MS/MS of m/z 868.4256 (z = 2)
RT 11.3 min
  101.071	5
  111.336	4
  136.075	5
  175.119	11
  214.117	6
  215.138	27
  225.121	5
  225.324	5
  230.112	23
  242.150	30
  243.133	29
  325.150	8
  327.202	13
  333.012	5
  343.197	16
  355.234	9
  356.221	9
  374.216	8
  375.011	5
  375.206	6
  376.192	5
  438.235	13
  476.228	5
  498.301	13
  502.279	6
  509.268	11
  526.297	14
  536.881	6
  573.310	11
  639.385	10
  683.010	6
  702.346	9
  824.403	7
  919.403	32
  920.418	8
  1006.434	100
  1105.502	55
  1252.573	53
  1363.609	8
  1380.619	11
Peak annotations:
mz,ion
101.071,Q immonium
175.119,y1
215.138,a2
225.121,b2-H2O
242.150,LQ internal
243.133,b2
355.234,LLQ internal
356.221,b3
374.216,y3
502.279,y4
573.310,y5
702.346,y6
919.403,y8
1006.434,y9
1105.502,y10
1252.573,y11
1363.609,y12-NH3
1380.619,y12
Proposed peptides:
- ELLQFVSGC[Carbamidomethyl]EAQAQR | very strong, 99%
Modified residues: carbamidomethylation on C9 | Precursor error: +0.4 ppm | Intensity explained: 68% | Bonds covered: 11 of 14 | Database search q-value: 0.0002

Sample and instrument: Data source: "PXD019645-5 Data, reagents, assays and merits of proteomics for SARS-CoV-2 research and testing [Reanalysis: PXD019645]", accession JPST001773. Digestion protease: trypsin. The peptides were measured on Orbitrap Fusion Lumos.